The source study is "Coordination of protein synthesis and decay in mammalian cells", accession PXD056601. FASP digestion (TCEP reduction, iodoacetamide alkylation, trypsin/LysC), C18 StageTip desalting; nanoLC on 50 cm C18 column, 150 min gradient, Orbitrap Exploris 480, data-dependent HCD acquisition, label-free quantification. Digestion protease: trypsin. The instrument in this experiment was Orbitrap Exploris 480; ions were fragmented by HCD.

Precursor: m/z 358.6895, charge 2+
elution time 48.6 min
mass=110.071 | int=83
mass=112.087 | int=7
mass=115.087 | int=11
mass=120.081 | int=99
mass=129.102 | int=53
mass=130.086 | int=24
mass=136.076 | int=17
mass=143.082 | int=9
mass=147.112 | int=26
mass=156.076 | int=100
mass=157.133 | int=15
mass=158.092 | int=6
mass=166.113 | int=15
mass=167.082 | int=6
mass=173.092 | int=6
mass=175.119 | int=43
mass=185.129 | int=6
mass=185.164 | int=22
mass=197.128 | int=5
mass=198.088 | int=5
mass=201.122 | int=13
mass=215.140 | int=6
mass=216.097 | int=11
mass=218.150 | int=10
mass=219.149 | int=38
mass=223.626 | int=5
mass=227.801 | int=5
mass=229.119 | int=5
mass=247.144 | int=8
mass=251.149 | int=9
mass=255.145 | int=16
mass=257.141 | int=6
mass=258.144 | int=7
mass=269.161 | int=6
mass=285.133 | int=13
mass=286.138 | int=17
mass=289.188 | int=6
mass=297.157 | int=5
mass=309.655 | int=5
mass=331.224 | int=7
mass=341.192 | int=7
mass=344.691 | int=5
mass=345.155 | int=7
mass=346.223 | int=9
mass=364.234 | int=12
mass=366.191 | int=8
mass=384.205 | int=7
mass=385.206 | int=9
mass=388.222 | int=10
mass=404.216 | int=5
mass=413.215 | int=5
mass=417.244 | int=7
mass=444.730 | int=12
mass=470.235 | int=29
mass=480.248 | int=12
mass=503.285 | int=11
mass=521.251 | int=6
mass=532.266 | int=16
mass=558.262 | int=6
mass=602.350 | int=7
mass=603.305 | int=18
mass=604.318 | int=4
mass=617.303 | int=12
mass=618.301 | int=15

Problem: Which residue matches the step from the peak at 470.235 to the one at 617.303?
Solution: The match is phenylalanine (F): gap 147.068, residue mass 147.068.

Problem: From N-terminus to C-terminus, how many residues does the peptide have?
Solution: Residues: 7.

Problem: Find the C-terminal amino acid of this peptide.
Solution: It is histidine (H).

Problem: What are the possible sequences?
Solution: VFGGTVH
Est. probability: 95%

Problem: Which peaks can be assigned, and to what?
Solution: 110.071 immonium H, 120.081 immonium F, 156.076 y1, 198.088 GGT-H2O internal, 216.097 GGT internal, 219.149 a2, 247.144 b2, 255.145 y2, 258.144 GTV internal, 413.215 y4, 470.235 y5, 617.303 y6

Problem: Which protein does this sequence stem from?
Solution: GMP synthase [glutamine-hydrolyzing] (Gmps, Q3THK7), residues 113 to 119.

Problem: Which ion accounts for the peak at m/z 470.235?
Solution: You are looking at y5 at m/z 470.235, which corresponds to the last 5 residues (GGTVH), charge 1+.

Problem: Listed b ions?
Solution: b2.